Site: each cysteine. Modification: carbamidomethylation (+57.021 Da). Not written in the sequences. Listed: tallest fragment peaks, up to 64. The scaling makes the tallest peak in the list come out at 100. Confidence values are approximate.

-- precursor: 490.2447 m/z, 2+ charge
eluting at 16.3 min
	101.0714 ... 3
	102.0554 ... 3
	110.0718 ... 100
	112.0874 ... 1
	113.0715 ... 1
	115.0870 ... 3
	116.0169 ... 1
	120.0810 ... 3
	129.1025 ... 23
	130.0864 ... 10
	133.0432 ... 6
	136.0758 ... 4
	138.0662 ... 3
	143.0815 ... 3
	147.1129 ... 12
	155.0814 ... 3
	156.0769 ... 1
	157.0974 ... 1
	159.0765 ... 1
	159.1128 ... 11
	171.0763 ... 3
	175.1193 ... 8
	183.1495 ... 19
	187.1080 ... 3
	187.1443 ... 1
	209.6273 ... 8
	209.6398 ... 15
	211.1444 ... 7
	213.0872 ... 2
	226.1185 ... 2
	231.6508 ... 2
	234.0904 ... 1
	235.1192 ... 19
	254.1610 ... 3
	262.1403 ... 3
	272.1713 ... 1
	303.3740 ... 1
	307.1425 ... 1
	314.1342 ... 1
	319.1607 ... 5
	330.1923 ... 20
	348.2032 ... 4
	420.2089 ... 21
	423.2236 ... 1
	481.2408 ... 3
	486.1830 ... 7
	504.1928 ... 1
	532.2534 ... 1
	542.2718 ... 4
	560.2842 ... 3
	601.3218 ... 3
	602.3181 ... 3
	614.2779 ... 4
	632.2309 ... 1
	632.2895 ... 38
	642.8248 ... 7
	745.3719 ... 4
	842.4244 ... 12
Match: HPIPDTGDK
Certainty: firm, 99%
Other contenders: -
Modifications: none; Intensity explained: 74%; Cleavages seen: 7 of 8; Precursor neutral mass: 978.475 Da
Fragment annotation: 110.0718 is immonium H, 129.1025 is y1-H2O, 130.0864 is y1-NH3, 147.1129 is y1, 159.0765 is internal TG, 183.1495 is internal PI-CO, 211.1444 is internal PI, 213.0872 is internal PD, 235.1192 is b2, 262.1403 is y2, 314.1342 is internal PDT, 319.1607 is y3, 330.1923 is b3-H2O, 348.2032 is b3, 420.2089 is y4, 423.2236 is internal PIPD, 481.2408 is precursor-H2O++, 486.1830 is internal PDTGD, 542.2718 is b5-H2O, 560.2842 is b5, 614.2779 is y6-H2O, 632.2895 is y6, 745.3719 is y7, 842.4244 is y8

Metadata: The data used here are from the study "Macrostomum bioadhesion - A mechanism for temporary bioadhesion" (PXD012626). Material from Macrostomum lignano was analysed. Proteins were digested with trypsin. The peptide ions were fragmented by HCD; the mass spectrometer was Q Exactive.